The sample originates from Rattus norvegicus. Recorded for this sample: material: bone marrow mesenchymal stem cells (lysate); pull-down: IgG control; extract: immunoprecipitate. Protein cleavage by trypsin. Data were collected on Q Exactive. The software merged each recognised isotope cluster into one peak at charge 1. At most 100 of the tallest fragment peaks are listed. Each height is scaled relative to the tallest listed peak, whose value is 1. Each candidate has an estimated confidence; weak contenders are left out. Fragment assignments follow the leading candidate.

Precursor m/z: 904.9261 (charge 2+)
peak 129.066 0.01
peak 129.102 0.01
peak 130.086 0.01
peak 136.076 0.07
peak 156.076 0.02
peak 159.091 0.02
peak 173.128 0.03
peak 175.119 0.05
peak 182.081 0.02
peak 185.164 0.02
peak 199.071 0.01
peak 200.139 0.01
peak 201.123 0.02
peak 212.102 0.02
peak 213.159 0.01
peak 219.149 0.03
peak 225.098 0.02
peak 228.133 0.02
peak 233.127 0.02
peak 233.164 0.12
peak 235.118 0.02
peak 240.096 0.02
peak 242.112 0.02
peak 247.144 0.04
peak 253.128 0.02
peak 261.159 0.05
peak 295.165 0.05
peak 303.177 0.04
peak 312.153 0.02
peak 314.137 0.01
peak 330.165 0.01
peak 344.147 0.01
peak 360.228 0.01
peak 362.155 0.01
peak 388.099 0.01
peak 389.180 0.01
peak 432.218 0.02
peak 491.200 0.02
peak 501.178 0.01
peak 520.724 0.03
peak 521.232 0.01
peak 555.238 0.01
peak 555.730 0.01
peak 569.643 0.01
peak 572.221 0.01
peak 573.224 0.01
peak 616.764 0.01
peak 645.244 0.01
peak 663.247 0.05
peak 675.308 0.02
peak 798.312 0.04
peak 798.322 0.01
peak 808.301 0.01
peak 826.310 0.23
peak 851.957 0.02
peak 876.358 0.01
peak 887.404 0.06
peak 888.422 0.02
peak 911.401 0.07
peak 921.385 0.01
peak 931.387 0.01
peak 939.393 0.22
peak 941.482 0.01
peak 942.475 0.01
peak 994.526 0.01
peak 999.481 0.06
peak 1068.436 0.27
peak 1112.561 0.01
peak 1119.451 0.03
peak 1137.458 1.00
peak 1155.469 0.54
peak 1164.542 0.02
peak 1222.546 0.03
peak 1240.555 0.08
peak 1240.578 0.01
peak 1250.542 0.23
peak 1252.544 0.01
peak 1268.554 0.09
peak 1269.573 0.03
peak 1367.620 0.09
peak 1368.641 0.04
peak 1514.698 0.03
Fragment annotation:
136.08	immonium Y
173.13	internal SI-CO
182.08	y(1)
185.16	internal IV-CO
201.12	internal SI
213.16	internal IV
219.15	internal VF-CO
225.10	b(2)
233.16	internal FI-CO
247.14	internal VF
261.16	internal FI
295.17	y(2)
312.15	internal LES-H2O
330.17	internal LES
344.15	b(3)-H2O
360.23	internal IVF
362.16	b(3)
491.20	b(4)
663.25	b(6)
675.31	b(12)-H2O++
798.31	a(7)
808.30	b(7)-H2O
826.31	b(7)
911.40	a(8)
921.39	b(8)-H2O
939.39	b(8)
1068.44	b(9)
1137.46	b(10)-H2O
1155.47	b(10)
1240.56	a(11)
1250.54	b(11)-H2O
1268.55	b(11)
1367.62	b(12)
1514.70	b(13)
Best candidate: HSHEGDYLESIVFIY, 0.99
PTMs: none; Calculated monoisotopic mass: 1807.8417 Da; Mass error: -2.2 ppm; Bond coverage: 12 of 14; Species: Rattus norvegicus; Measured neutral mass: 1807.838 Da